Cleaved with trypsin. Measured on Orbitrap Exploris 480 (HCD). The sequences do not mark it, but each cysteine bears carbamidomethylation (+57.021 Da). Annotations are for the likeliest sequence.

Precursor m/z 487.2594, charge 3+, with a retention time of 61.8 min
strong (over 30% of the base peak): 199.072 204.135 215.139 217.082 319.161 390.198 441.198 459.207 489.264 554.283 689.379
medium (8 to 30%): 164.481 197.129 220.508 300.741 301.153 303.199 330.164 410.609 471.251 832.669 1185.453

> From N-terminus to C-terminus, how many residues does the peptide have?
Length: 14 residues.

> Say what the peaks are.
199.072 int. SE-H2O | 204.135 y2 | 215.139 a2 | 217.082 int. SE | 319.161 y3 | 330.164 b3 | 390.198 y4 | 441.198 b4-H2O | 459.207 b4 | 489.264 y5 | 554.283 b5-H2O | 689.379 y7

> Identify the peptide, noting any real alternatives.
1. ELSEIAQSIVAN(deam)GK (confident)

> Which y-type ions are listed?
y2, y3, y4, y5 and y7.

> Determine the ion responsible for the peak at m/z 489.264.
m/z 489.264 is identified as y5, representing the last 5 residues (VANGK), charge 1+.

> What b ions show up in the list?
b3 and b4.

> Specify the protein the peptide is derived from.
Fructose-bisphosphate aldolase B (ALDOB, P05062), residues 15 to 28.